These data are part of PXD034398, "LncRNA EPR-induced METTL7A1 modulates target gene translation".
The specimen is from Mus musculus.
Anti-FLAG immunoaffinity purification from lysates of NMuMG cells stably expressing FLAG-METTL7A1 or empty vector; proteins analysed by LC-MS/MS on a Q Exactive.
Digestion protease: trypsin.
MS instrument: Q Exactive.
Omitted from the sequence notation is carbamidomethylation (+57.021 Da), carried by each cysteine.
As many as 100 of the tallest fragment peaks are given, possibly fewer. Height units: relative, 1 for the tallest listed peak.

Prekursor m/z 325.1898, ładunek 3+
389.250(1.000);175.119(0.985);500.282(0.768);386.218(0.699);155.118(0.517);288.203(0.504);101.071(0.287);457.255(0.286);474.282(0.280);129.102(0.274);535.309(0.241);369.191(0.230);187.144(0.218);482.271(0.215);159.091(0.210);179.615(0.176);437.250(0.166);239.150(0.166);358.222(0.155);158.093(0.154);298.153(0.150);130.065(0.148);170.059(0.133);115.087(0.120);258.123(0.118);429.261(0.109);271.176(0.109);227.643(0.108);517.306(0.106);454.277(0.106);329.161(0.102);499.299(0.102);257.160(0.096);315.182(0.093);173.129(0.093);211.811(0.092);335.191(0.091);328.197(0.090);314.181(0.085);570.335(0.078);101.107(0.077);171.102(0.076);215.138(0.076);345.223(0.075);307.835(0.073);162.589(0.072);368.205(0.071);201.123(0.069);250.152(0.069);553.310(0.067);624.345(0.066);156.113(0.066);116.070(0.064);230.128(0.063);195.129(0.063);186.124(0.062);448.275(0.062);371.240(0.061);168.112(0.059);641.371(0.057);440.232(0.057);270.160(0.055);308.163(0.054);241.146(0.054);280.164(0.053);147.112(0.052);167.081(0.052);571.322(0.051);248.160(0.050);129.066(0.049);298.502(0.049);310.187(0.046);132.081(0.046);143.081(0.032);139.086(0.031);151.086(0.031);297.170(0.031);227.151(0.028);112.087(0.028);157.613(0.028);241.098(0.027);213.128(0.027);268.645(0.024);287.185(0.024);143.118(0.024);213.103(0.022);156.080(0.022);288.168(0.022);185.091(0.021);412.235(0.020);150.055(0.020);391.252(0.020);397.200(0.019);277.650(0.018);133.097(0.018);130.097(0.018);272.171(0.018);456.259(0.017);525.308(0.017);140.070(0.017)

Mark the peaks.
- y1, 175.119
- y2, 288.203
- y3, 389.250
- y3 2+, 195.129
- y4, 517.306
- b2, 315.182
- b2 2+, 158.093
- b3, 386.218
- b4, 457.255
- y2-NH3, 271.176
- y3-H2O, 371.240
- y3-H2O 2+, 186.124
- y4-H2O, 499.299
- y4-NH3, 500.282
- y4-H2O 2+, 250.152
- y5-H2O, 570.335
- y5-NH3, 571.322
- y6-H2O, 641.371
- b2-H2O, 297.170
- b2-NH3, 298.153
- b3-H2O, 368.205
- b3-NH3, 369.191
- b4-NH3, 440.232
- a1, 101.107
- a2, 287.185
- a3, 358.222
- a4, 429.261
- AA-CO internal, 115.087
- AA internal, 143.081
- TI-CO internal, 187.144
- TI internal, 215.138
- WA-CO internal, 230.128
- WA internal, 258.123
- WAA internal, 329.161
- Imm-Q, 101.071
- Imm-R-NH3, 112.087
- Imm-W, 159.091

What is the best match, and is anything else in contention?
KWAAQTIR - 99%

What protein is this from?
Unconventional myosin-Ic (Myo1c, Q9WTI7), residues 781 to 788.

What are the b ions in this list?
b2, b3 and b4.